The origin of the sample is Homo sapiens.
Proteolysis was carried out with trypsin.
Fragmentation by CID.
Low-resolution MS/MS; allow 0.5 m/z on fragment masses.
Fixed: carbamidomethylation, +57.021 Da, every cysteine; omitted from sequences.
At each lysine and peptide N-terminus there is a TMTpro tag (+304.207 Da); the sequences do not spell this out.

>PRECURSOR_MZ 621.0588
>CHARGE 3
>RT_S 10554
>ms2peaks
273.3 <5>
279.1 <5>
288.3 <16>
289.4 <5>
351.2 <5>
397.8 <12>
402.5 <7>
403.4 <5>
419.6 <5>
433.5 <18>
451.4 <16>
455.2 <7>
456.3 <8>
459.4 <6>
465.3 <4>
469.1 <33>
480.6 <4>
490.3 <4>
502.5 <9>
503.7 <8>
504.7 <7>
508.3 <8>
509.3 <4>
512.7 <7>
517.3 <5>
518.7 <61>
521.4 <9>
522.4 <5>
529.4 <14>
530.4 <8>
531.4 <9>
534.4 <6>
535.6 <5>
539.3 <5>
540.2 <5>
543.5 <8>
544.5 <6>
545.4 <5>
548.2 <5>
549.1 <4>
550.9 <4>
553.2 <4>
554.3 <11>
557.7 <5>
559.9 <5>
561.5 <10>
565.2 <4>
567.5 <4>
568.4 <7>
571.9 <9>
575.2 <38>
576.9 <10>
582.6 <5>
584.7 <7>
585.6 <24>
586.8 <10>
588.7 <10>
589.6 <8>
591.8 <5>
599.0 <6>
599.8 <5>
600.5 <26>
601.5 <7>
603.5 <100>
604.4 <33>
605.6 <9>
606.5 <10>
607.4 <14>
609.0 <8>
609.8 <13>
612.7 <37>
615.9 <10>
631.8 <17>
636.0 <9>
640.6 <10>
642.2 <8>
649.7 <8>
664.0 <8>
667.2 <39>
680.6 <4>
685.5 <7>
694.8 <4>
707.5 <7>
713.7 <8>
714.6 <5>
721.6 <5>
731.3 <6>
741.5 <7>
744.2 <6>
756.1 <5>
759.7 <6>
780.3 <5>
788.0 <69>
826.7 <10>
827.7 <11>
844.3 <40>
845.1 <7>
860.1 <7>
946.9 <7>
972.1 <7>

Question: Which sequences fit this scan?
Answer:
#1 VYAVGAAVILAQLLR: 0.99

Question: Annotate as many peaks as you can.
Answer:
* 288.3 = y(2)
* 469.1 = b(7)^2+
* 518.7 = b(8)^2+
* 529.4 = y(4)
* 567.5 = b(2)
* 575.2 = b(9)^2+
* 600.5 = y(5)
* 601.5 = y(5) isotope
* 612.7 = y(12)^2+
* 631.8 = b(10)^2+
* 667.2 = b(11)^2+
* 713.7 = y(6)
* 788.0 = b(13)^2+
* 826.7 = y(7)
* 844.3 = b(14)^2+

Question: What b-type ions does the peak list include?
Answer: b2, b7, b8, b9, b10, b11, b13 and b14.